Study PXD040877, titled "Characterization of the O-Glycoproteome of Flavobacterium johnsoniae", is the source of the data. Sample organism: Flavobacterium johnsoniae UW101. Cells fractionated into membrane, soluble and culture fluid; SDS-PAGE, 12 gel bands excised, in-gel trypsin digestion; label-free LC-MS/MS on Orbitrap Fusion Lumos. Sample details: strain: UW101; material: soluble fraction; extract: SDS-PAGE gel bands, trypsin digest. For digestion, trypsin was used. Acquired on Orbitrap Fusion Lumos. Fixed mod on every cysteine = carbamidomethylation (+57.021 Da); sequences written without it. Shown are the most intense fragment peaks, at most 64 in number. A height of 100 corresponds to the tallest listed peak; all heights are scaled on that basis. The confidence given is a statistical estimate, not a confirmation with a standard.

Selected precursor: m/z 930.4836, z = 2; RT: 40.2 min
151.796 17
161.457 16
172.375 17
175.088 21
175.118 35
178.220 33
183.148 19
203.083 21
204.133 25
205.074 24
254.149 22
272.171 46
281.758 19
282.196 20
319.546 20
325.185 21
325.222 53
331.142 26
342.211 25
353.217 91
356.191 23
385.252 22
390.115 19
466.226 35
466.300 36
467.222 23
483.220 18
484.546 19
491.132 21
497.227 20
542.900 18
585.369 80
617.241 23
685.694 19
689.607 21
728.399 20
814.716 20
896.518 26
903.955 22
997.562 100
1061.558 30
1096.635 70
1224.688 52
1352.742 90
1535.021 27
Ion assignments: a2 175.088; y1 175.118; b2 203.083; y2 272.171; b4 331.142; y3 385.252; y5 585.369; y8-CH4SO 896.518; y9-CH4SO 997.562; y9 1061.558; y10-CH4SO 1096.635; y11-CH4SO 1224.688; y13-CH4SO 1352.742
Suggested sequence: MAAGLGAQVTIM(+15.99)DLSLPR (90%)
PTMs: oxidation on M12 | Calculated monoisotopic mass: 1858.9645 Da | Bond coverage: 7 of 17 | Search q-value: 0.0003 | Protein match: Alanine dehydrogenase (Fjoh_0022, A5FP13) | Observed mass: 1858.953 Da | Order not fixed by the main ion series: M1-A2, A3-G4, L5-V9, T10-D13, L14-S15